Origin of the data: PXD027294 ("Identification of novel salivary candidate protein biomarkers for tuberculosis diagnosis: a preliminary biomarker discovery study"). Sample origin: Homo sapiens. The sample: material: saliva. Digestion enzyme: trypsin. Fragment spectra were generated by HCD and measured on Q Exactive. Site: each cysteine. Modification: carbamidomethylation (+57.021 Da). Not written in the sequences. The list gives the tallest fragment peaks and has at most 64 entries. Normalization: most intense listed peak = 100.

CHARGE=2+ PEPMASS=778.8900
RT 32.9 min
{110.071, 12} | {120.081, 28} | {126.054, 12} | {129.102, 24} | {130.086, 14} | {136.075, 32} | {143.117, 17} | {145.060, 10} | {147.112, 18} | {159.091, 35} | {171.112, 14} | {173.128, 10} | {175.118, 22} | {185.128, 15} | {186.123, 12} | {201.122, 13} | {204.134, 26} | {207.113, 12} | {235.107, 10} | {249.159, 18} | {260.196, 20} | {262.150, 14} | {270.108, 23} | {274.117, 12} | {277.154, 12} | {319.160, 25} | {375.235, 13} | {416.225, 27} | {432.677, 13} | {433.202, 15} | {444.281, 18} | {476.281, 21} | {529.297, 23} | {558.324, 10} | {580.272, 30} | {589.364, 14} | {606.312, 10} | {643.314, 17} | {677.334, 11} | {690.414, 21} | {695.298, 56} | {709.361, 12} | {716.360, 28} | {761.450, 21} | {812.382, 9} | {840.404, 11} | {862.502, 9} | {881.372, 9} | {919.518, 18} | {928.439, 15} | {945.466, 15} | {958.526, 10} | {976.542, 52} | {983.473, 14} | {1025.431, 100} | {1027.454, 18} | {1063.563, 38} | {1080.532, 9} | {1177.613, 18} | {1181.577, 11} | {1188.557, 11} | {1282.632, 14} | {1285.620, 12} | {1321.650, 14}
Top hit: LASPGWTTHSISDGK
Probability correct: 0.99
Mods: none
Elemental formula: C68H105N19O23
Intensity explained: 22%
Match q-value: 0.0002
Taxon: Homo sapiens
Neutral mass: 1555.765 Da
Termini: one end was not made by the enzyme
Order taken from the database: L1-A2, G5-W6, T7-H9, S10-S12
Fragment matches:
mz,ion
159.091,imm. W
204.134,y2
319.160,y3
129.102,y1-H2O
147.112,y1
643.314,y12++
928.439,y9-NH3
945.466,y9
185.128,b2
130.086,y1-NH3
110.071,imm. H
186.123,y2-H2O
1285.620,y12
677.334,b13++
1188.557,y11
606.312,y6